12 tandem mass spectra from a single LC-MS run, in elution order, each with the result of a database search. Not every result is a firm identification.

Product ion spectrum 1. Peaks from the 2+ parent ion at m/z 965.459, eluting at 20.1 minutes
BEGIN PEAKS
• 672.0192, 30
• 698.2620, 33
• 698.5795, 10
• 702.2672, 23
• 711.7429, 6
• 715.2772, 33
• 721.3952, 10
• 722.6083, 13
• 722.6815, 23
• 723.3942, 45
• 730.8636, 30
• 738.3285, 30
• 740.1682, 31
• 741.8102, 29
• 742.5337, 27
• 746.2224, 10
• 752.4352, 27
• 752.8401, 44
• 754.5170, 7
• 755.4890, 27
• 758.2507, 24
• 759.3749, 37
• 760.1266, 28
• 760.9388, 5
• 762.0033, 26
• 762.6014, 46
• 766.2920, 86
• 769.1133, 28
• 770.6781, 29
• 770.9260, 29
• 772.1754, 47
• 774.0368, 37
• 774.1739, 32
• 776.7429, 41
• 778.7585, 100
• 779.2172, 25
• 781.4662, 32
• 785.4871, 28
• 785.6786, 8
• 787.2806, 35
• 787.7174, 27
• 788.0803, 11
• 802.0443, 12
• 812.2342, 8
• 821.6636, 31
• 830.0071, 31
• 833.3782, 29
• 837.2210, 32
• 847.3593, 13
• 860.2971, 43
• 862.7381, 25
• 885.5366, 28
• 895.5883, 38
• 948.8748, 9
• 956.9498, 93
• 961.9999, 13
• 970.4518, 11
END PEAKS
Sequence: none found

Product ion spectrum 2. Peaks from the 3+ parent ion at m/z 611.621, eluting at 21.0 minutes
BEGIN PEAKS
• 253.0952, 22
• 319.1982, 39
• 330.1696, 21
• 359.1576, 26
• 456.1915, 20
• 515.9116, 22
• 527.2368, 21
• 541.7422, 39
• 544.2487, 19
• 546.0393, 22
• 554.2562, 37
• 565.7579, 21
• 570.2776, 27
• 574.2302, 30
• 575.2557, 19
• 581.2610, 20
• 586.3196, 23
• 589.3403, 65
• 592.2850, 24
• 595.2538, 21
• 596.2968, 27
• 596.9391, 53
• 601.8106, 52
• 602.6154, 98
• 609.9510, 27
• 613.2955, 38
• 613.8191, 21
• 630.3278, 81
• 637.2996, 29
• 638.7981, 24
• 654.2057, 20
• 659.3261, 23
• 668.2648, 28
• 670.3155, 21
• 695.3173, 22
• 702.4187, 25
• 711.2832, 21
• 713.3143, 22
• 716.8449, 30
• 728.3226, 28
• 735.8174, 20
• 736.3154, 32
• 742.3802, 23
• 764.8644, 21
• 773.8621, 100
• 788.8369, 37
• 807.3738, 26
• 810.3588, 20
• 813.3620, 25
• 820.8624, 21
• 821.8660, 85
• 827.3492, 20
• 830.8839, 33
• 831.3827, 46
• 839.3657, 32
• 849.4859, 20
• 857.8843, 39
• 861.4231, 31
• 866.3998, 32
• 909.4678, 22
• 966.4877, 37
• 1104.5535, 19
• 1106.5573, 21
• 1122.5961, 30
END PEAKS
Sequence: TANDGDHGSEFLNTAKR
How sure: very strong, 99%
Annotation: y5 589.3403 | y6 +L 702.4187 | y7 +F 849.4859 | y10 +GSE 1122.5961 | y11^2 +H 630.3278 | y14^2 +DGD 773.8621 | y15^2 +N 830.8839 | y15^3 554.2562 | y16^2 +A 866.3998 | y14-H2O^2 764.8644 | y15-H2O^2 821.8660 | y16-NH3^2 857.8843 | b16-H2O^2 820.8624 | y15^2 iso1 831.3827

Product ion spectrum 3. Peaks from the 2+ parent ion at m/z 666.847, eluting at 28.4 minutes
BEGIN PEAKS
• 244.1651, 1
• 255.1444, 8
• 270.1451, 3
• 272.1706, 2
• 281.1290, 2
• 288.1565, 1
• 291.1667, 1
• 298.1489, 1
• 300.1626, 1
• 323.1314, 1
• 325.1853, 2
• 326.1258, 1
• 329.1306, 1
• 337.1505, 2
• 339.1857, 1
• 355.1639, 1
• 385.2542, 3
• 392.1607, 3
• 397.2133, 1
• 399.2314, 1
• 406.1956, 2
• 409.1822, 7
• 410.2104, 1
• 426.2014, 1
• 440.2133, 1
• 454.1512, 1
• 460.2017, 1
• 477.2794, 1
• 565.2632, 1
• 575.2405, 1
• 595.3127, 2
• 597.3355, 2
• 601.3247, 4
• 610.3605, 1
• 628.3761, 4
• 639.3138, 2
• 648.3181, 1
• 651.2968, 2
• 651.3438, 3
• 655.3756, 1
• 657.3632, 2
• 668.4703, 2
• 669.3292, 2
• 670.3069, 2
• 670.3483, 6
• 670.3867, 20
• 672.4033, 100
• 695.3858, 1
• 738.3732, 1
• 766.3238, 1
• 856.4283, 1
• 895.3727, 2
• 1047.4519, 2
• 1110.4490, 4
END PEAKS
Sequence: [-17.0265]-QVSGANVVVHDPK
How sure: strong, 90%
Annotation: y2 +PK 244.1651 | y5 +VHD 595.3127 | b4 355.1639 | b5 +A 426.2014 | b7 +NV 639.3138 | b8 +V 738.3732 | y6-NH3^2 339.1857 | b4-H2O 337.1505 | a3 270.1451

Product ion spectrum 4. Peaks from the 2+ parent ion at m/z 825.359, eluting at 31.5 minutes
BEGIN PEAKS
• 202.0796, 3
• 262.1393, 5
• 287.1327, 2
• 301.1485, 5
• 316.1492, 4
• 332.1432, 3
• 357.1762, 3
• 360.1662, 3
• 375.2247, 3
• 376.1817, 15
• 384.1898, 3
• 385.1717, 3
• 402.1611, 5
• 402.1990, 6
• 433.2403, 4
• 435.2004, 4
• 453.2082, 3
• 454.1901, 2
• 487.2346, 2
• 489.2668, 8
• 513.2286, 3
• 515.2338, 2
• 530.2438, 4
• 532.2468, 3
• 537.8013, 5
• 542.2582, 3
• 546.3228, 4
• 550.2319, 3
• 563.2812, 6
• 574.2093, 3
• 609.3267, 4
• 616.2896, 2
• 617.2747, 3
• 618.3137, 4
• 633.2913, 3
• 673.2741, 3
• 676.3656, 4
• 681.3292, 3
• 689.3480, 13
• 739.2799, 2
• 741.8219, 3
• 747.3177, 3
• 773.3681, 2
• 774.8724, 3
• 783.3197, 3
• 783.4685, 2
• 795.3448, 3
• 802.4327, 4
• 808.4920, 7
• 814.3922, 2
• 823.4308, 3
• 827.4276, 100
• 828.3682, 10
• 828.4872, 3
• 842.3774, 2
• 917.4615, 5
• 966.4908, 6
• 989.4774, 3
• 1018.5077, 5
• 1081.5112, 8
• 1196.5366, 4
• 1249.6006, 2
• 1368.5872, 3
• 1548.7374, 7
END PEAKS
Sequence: no reliable match

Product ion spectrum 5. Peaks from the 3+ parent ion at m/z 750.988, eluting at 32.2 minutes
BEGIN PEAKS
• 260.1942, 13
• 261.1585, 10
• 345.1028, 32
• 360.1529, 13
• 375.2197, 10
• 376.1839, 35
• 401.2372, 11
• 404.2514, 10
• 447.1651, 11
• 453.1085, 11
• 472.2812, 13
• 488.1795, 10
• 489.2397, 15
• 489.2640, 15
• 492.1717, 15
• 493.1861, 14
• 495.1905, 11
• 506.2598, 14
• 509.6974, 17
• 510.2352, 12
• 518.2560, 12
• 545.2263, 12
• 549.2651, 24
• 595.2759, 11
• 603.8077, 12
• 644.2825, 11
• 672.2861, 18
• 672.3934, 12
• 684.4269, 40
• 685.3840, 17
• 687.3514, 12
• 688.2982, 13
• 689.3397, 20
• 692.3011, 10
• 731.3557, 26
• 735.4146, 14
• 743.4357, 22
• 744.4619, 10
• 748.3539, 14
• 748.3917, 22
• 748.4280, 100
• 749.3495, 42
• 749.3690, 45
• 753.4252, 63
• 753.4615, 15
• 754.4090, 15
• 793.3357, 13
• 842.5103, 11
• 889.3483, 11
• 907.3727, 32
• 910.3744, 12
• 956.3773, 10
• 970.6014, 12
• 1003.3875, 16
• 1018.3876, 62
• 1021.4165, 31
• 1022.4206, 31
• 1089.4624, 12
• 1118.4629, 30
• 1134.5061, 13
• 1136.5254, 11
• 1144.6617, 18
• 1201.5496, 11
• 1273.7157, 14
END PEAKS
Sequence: GDVERDGC[+57.0215]EVINNEDSEWK
How sure: strong, 90%
Source protein: Kinetochore-associated protein KNL-2 homolog (KNL2, F4KCE9)
Annotation: y4 549.2651 | y6 +ED 793.3357 | y7 +N 907.3727 | y8 +N 1021.4165 | y9 +I 1134.5061 | b6 672.2861 | b8 +GC[+57.0215] 889.3483 | b9 +E 1018.3876 | b9^2 509.6974 | y8 iso1 1022.4206

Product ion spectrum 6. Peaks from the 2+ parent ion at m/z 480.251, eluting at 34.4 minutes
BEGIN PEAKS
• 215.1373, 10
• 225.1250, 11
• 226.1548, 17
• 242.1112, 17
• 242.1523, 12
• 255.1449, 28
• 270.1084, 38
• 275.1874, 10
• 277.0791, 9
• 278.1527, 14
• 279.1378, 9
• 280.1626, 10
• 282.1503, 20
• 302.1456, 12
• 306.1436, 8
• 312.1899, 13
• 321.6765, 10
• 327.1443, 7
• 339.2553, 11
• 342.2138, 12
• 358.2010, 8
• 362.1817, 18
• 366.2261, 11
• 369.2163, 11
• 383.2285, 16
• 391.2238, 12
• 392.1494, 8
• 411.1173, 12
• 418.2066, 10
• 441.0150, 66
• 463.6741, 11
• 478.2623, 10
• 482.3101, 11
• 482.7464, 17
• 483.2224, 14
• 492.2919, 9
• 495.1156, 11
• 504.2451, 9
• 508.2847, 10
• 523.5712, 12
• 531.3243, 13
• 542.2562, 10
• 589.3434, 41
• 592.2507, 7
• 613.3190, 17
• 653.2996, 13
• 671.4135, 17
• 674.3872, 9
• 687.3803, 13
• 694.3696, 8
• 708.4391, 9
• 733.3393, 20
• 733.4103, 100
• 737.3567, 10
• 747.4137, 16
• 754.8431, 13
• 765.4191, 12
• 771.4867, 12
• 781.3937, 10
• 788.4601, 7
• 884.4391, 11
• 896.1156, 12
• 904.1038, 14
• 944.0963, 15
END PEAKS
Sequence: DPGTPGFLR
How sure: strong, 90%
Annotation: y4 492.2919 | y5 +P 589.3434 | y7 +GT 747.4137 | b3 +DPG 270.1084 | a3 242.1112

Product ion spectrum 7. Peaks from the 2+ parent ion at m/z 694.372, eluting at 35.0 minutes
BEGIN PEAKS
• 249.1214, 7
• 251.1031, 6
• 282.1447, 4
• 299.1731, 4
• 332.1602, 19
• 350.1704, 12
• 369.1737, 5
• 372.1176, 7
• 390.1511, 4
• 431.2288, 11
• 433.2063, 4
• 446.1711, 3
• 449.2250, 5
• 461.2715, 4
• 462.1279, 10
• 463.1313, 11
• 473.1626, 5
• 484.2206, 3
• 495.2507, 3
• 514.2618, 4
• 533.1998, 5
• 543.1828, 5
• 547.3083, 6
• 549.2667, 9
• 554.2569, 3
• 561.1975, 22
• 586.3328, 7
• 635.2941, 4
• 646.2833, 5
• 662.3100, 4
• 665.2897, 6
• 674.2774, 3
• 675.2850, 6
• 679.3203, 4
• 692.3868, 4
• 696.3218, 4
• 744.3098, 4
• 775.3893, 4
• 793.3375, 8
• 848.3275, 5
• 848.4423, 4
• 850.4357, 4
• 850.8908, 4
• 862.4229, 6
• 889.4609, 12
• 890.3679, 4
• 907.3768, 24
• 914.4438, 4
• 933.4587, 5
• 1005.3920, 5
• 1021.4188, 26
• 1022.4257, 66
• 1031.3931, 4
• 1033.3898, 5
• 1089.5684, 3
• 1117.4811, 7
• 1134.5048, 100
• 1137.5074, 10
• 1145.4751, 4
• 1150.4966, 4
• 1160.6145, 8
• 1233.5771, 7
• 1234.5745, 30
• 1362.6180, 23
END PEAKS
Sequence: QVASLGEGVSLEAK
How sure: strong, 90%
Annotation: y5 547.3083 | y9 889.4609 | y11 +SL 1089.5684 | y12 +A 1160.6145 | b3 +QVA 299.1731 | b3-NH3 282.1447 | b4-NH3 369.1737

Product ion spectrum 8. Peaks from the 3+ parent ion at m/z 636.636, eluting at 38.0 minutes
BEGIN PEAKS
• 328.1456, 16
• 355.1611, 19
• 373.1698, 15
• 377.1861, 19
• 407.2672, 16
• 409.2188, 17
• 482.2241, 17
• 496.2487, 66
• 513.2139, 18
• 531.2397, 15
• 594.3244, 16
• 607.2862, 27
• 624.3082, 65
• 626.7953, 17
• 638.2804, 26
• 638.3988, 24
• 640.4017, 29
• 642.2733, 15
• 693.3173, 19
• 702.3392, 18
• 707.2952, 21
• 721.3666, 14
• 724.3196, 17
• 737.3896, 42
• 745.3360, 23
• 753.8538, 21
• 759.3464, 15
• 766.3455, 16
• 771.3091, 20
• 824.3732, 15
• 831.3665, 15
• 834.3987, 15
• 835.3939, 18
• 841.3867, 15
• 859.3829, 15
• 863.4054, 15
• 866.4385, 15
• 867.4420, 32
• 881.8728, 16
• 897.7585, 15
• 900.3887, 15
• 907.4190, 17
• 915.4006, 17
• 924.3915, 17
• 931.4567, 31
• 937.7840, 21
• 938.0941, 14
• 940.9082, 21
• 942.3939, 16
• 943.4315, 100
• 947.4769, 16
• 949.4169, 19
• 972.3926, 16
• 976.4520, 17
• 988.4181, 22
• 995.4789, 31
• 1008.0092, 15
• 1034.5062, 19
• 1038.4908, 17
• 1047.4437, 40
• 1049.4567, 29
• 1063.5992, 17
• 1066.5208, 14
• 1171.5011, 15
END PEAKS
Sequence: VAETPQESAEEIQSYAR
How sure: strong, 90%
Source protein: ABC transporter E family member 2 (ABCE2, Q8LPJ4)
Annotation: y3 +YAR 409.2188 | y4 +S 496.2487 | y5 +Q 624.3082 | y6 +I 737.3896 | y7 +E 866.4385 | y8 +E 995.4789 | y9 +A 1066.5208 | b11 1171.5011 | y5-NH3 607.2862 | y13-H2O^2 745.3360 | b8-H2O 824.3732 | internal PQE 355.1611 | internal PQESAE 642.2733

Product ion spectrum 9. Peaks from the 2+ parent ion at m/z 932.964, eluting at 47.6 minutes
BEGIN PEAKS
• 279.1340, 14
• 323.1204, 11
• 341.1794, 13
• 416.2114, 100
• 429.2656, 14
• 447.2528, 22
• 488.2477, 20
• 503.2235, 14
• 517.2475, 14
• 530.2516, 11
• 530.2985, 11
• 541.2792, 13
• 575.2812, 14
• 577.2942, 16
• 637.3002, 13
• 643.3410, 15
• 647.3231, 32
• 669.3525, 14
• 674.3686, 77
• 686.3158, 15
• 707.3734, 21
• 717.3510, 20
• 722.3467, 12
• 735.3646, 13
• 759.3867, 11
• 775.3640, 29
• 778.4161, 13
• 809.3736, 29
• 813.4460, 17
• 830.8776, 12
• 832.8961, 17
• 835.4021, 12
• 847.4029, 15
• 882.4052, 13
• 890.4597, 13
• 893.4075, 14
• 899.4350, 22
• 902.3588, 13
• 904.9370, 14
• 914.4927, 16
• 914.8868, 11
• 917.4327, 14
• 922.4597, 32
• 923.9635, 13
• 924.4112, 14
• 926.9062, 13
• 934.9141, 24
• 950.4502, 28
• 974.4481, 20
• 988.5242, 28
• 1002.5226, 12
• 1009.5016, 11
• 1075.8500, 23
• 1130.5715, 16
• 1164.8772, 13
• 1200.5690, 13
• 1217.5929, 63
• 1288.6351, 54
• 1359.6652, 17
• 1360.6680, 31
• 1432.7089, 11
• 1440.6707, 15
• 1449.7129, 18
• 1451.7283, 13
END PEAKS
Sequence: GLTSFAASESTGLNLPGDK
How sure: strong, 90%
Annotation: y4 416.2114 | y6 +NL 643.3410 | y8 +GL 813.4460 | y9 +T 914.4927 | y11 +ES 1130.5715 | y12 +S 1217.5929 | y13 +A 1288.6351 | y14 +A 1359.6652 | b6 577.2942 | b8 +AS 735.3646 | b15 1449.7129 | y12-NH3 1200.5690 | b4-H2O 341.1794 | b5-H2O 488.2477 | b8-H2O 717.3510 | b15-NH3 1432.7089 | a8 707.3734 | precursor-H2O^2 923.9635

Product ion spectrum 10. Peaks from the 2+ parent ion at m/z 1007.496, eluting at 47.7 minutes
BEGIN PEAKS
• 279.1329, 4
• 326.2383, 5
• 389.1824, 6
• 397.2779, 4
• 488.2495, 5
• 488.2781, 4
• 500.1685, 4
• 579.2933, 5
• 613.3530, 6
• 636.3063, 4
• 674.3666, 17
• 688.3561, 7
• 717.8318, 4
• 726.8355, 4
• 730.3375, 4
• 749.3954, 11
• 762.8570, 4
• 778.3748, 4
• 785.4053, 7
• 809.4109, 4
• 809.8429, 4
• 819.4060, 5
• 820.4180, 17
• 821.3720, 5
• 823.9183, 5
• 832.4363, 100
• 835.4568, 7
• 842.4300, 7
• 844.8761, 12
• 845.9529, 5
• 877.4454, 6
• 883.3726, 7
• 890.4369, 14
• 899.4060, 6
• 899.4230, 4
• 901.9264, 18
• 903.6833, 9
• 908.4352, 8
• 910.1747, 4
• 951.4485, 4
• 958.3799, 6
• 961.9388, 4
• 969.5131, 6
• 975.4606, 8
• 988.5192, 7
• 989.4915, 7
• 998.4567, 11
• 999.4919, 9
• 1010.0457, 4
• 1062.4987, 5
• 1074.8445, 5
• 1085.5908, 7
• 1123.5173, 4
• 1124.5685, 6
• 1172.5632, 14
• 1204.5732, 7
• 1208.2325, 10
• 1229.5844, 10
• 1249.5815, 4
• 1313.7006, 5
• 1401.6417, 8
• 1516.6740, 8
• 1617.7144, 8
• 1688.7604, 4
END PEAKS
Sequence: IVIATDGDGPGQAMAEEIAR
How sure: very strong, 99%
Annotation: y4 488.2781 | y6 +AE 688.3561 | y7 +M 819.4060 | y8 +A 890.4369 | y11 +PGQ 1172.5632 | y12 +G 1229.5844 | y14 +GD 1401.6417 | y15 +D 1516.6740 | y16 +T 1617.7144 | y17 +A 1688.7604 | y17^2 844.8761 | b3 +IVI 326.2383 | b4 +A 397.2779 | b6 +TD 613.3530 | b8 +GD 785.4053 | b9 +G 842.4300 | b12 +PGQ 1124.5685

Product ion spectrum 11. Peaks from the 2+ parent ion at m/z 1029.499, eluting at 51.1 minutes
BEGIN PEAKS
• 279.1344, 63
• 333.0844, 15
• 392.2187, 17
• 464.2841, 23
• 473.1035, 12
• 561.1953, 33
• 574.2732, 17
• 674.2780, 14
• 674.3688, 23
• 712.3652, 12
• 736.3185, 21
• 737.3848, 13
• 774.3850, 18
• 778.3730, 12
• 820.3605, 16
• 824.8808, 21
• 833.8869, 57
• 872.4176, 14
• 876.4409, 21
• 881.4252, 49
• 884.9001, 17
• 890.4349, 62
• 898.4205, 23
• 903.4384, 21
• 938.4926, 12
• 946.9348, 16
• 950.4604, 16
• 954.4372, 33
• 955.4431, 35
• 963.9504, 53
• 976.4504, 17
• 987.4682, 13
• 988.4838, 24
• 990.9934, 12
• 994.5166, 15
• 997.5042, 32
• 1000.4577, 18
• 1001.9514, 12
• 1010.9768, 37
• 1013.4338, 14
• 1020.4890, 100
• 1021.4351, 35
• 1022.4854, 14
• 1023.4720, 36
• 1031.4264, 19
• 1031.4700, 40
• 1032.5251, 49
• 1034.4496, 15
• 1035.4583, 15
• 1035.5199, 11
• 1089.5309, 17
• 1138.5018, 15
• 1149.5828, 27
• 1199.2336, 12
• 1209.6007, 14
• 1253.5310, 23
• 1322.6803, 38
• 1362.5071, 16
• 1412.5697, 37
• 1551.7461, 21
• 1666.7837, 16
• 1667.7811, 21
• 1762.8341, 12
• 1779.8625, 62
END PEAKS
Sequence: no reliable match

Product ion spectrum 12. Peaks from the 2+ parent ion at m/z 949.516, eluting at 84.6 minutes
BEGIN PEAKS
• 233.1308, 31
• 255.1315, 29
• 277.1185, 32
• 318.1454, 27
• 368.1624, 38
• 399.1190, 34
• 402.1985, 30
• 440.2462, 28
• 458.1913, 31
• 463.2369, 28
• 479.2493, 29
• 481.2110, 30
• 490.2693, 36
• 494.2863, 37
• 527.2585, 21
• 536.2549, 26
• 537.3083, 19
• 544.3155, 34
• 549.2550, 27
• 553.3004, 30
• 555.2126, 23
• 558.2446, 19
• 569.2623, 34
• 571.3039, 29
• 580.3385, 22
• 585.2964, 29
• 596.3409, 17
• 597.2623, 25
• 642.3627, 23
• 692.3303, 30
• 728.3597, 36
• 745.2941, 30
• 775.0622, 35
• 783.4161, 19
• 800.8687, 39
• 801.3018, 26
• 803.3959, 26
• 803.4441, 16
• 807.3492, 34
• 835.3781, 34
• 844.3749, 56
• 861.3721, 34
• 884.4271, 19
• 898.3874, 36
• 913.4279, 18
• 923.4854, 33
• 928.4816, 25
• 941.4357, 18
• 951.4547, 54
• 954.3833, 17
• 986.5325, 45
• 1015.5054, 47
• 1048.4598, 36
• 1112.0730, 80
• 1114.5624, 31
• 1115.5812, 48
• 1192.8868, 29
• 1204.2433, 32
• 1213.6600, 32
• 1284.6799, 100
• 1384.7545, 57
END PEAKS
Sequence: IGASSVVAVVSSLISMYSK
How sure: strong, 90%
Annotation: y6 728.3597 | y8 +SL 928.4816 | y9 +S 1015.5054 | y10 +V 1114.5624 | y11 +V 1213.6600 | y12 +A 1284.6799 | y5-H2O 597.2623 | b7-H2O 596.3409

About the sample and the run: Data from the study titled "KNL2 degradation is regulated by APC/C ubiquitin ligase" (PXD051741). Sample origin: Arabidopsis thaliana. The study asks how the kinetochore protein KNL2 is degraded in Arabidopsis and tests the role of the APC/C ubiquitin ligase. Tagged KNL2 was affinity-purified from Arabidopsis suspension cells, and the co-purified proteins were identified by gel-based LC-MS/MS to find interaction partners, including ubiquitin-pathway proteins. Digestion protease: trypsin. The instrument used was maXis.